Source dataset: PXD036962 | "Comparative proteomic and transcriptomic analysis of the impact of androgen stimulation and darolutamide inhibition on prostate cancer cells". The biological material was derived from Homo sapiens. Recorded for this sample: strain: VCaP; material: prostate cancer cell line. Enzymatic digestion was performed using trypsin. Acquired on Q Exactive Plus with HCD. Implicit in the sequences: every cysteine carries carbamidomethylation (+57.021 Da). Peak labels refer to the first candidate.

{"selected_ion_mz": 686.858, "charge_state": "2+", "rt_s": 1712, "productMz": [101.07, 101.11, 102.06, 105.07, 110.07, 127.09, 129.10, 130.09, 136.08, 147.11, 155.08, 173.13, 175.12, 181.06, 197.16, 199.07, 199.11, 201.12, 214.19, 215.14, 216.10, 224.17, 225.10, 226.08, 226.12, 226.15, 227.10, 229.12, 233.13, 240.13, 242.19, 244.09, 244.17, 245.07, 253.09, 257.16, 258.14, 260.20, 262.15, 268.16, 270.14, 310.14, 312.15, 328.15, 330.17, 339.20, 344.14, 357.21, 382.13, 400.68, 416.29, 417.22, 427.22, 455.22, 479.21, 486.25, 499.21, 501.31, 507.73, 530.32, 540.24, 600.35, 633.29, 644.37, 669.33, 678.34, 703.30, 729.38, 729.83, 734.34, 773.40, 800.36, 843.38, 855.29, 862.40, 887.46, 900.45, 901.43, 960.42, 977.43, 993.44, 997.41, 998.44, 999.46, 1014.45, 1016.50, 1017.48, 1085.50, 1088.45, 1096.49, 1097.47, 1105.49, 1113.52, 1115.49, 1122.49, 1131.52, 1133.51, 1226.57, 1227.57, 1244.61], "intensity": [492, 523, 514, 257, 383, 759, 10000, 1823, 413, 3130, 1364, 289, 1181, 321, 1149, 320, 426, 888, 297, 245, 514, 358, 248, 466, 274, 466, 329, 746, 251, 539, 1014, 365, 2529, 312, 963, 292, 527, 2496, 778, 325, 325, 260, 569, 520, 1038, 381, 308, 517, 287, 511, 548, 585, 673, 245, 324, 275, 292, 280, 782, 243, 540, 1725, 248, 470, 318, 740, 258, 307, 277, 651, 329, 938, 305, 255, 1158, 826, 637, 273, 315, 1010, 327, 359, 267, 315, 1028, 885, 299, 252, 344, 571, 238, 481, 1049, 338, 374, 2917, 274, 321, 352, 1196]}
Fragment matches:
* 147.11 = y1 +K
* 260.20 = y2 +L
* 416.29 = y4 +GV
* 530.32 = y5 +N
* 644.37 = y6 +N
* 887.46 = y8 +NE
* 1016.50 = y9 +E
* 1131.52 = y10 +D
* 1244.61 = y11 +I
* 242.19 = b2 +KI
* 357.21 = b3 +D
* 486.25 = b4 +E
* 843.38 = b7 +NEN
* 479.21 = b8^2 +N
* 1014.45 = b9 +G
* 507.73 = b9^2
* 1113.52 = b10 +V
* 129.10 = y1-18
* 130.09 = y1-17
* 999.46 = y9-17
* 1227.57 = y11-17
* 224.17 = b2-18
* 339.20 = b3-18
* 997.41 = b9-17
* 499.21 = b9-17^2
* 1096.49 = b10-17
* 101.11 = a1
* 214.19 = a2
* 678.34 = p-17^2
* 102.06 = imm E
Possible identities:
  KIDENENNGVLK (almost certain, 99%)
Modified residues: none; Elemental formula: C57H97N17O22; Backbone bonds with an ion: 10 of 11; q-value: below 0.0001; Protein: DDB1- and CUL4-associated factor 8 (DCAF8, Q5TAQ9); Residues: 363-374; Precursor neutral mass: 1371.701 Da
Looks chimeric with: GPLQDGATTDANGR (2+, m/z 686.83): b2 155.08, y1 175.12, b3 268.16, y4 417.22, y7 734.34, y9 862.40, y10 977.43